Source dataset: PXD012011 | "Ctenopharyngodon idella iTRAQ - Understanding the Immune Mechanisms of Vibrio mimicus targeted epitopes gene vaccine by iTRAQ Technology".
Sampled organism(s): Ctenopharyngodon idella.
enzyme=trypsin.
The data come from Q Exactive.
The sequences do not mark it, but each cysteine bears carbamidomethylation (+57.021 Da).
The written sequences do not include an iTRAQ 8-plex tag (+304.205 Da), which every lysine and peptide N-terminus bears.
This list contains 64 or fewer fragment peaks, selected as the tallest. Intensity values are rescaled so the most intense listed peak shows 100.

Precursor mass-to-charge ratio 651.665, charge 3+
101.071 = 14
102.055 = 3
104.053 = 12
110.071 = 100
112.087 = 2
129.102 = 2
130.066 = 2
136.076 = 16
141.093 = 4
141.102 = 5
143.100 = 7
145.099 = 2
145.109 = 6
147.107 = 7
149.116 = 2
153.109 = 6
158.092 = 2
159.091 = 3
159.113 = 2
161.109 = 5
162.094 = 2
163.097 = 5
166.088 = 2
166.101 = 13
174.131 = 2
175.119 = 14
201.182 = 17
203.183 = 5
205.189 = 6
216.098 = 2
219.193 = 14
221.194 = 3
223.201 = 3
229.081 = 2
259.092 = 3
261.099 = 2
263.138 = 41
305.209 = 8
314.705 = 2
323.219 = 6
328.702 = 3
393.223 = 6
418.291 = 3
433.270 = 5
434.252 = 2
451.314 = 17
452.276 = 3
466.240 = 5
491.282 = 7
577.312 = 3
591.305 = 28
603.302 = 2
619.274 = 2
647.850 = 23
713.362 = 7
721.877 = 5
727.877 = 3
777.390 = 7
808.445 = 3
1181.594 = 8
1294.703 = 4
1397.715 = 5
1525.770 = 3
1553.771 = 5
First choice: ERPTYTELMQHPF 95%
Modifications: only the fixed ones | Chemical formula: C81[13C]7H133N22[15N]O25S | Theoretical neutral mass: 1951.9769 Da | Explained intensity: 55% | Backbone bonds with an ion: 7 of 12 | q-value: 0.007 | Organism: Ctenopharyngodon idella | Observed mass: 1951.973 Da | Specificity: one end was not made by the enzyme | Stretches of unproven order: R2-E7
Interpreted peaks:
110.071: H immonium
263.138: y2
591.305: b7^2
647.850: b8^2
136.076: Y immonium
101.071: Q immonium
104.053: M immonium
1181.594: b7
305.209: intact tag
713.362: b9^2
777.390: b10^2
1553.771: b10
1294.703: b8
102.055: E immonium
434.252: b1
112.087: R-17 immonium
166.088: y1